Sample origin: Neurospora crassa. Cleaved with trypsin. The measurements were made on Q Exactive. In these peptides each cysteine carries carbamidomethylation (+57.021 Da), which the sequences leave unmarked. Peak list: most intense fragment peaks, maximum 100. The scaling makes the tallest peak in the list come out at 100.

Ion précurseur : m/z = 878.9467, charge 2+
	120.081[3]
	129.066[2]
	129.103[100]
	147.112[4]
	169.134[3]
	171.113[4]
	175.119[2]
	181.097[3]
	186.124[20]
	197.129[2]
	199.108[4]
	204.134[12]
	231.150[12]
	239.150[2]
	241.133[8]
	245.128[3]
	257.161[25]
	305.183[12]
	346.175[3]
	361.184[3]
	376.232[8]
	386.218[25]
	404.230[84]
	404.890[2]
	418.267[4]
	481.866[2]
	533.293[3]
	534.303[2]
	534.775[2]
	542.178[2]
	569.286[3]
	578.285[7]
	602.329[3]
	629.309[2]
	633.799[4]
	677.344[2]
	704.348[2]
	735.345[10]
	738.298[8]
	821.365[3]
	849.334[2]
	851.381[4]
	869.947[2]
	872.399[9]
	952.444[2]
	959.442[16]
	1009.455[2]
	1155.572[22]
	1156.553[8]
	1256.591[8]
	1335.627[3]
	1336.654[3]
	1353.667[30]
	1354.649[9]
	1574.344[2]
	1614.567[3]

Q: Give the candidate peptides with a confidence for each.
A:
1. AGKFPTPVSHSDDLTGK	0.99

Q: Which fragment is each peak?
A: 120.081 (imm(F)); 129.066 (b2); 129.103 (y1-H2O); 147.112 (y1); 169.134 (int(PV-CO)); 171.113 (int(PT-CO)); 181.097 (int(PT-H2O)); 186.124 (y2-H2O); 197.129 (int(PV)); 199.108 (int(PT)); 204.134 (y2); 239.150 (b3-H2O); 245.128 (int(FP)); 257.161 (b3); 305.183 (y3); 346.175 (int(FPT)); 376.232 (a4); 386.218 (b4-H2O); 404.230 (b4); 418.267 (y4); 533.293 (y5); 569.286 (y11-H2O^2); 578.285 (y11^2); 602.329 (b6); 677.344 (y13^2); 735.345 (y7); 869.947 (parent-H2O^2); 959.442 (y9); 1155.572 (y11); 1353.667 (y13)

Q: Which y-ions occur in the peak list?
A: y1, y2, y3, y4, y5, y7, y9, y11 and y13.